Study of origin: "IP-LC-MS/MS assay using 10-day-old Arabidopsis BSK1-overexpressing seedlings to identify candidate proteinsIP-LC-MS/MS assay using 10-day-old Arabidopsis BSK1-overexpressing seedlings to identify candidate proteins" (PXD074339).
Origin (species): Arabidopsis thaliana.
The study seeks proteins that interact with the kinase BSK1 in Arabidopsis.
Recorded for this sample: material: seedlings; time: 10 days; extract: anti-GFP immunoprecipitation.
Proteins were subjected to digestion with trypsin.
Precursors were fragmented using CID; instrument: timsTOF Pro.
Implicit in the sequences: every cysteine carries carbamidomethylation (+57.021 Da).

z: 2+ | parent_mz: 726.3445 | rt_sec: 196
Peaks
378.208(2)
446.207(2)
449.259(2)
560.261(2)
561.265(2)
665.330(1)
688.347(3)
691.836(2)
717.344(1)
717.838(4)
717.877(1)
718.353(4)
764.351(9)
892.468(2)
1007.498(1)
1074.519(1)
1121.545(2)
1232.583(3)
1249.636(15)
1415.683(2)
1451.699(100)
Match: AMKDNKPSSDSGSK 60%
Observed mass: 1450.674 Da
Annotation: y8 at 764.351; precursor-17^2 at 717.838; y12-17 at 1232.583; b6 at 688.347; b4 at 446.207; y11^2 at 561.265; precursor-18^2 at 717.344